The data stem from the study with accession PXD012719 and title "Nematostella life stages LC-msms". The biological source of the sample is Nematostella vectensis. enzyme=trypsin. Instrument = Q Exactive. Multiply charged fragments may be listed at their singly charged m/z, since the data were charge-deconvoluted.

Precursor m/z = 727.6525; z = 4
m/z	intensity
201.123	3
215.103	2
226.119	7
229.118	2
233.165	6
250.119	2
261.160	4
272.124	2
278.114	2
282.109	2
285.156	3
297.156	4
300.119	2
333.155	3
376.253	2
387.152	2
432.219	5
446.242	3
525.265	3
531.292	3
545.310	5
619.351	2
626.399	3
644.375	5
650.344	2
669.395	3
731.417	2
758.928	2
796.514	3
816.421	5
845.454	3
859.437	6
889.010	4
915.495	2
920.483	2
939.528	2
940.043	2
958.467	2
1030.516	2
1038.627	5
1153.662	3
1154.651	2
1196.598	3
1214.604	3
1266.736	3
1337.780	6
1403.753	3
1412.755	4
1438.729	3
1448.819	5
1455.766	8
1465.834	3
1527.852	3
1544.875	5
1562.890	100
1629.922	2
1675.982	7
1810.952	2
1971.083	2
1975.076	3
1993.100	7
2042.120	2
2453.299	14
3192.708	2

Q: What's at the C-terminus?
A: That is lysine (K).

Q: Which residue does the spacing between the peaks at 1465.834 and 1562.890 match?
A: The residue mass of proline (P) is 97.053, which matches the gap of 97.056.

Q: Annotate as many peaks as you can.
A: 201.12 -> int(LD-CO), 215.10 -> int(DV), 226.12 -> int(PQ), 229.12 -> int(LD), 233.17 -> a(2), 261.16 -> b(2), 272.12 -> int(VGD), 285.16 -> int(GQV), 297.16 -> int(PQA), 333.16 -> int(FGQ), 376.25 -> y(3), 387.15 -> int(GDVD), 446.24 -> b(4), 525.27 -> int(PQALD), 545.31 -> b(5), 626.40 -> y(5), 644.38 -> b(6), 669.40 -> y(12)++, 796.51 -> y(7), 816.42 -> b(8), 889.01 -> y(16)++, 915.50 -> b(9), 939.53 -> y(17)++, 1030.52 -> b(10), 1038.63 -> y(9), 1153.66 -> y(10), 1214.60 -> b(12)-H2O, 1266.74 -> y(11), 1337.78 -> y(12), 1448.82 -> y(13)-NH3, 1465.83 -> y(13), 1544.88 -> y(14)-H2O, 1562.89 -> y(14), 1675.98 -> y(15), 1975.08 -> y(18)-H2O, 1993.10 -> y(18)

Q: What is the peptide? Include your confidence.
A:
* IFGQVVGDVDTTLPQALDELGIHLTKK, probability 99%

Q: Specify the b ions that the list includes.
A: b2, b4, b5, b6, b8, b9 and b10.